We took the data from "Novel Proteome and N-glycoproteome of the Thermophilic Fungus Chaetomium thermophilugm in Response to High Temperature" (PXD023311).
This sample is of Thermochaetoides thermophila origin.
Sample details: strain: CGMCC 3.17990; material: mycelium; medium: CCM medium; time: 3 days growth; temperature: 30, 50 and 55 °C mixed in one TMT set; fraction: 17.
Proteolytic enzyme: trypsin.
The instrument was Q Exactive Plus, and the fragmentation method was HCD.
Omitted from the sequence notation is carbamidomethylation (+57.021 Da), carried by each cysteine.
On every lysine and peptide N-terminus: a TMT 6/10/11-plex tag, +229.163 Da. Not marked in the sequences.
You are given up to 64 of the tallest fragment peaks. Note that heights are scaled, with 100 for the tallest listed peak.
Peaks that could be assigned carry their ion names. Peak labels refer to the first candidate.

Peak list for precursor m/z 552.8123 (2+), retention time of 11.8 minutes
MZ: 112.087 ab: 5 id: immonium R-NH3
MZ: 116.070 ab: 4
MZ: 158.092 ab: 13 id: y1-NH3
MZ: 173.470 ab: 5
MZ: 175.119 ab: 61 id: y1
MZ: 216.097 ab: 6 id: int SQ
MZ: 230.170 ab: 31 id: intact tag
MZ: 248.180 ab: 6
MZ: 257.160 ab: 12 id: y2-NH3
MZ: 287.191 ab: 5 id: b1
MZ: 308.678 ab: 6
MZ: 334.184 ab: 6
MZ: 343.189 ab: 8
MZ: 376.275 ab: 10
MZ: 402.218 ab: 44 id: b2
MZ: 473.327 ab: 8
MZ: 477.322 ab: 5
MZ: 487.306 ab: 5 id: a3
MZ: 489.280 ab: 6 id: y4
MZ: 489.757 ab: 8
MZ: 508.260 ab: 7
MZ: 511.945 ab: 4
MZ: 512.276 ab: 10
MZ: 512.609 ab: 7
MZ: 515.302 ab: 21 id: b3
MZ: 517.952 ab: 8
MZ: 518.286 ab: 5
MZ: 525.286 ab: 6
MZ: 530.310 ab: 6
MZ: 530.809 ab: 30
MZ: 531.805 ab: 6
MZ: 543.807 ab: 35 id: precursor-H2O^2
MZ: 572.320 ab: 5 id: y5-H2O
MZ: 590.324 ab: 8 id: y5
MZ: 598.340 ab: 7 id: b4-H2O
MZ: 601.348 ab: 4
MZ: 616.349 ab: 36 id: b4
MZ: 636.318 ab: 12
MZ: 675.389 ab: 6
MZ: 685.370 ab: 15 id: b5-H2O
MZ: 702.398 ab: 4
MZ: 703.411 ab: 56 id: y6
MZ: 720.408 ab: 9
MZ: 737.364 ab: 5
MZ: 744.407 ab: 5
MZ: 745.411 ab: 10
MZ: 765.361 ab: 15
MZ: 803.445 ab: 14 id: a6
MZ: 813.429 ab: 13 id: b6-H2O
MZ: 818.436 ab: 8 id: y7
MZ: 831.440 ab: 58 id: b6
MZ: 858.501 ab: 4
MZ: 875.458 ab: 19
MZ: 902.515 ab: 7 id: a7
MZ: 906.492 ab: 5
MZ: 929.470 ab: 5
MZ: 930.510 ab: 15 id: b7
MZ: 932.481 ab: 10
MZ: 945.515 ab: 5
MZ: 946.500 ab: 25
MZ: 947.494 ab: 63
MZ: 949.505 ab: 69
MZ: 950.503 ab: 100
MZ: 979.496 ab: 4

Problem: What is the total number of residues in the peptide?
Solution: 8 residues long.

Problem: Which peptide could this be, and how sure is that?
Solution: GN[+0.9840]LTSQVR
Assignment confidence: very strong, 99%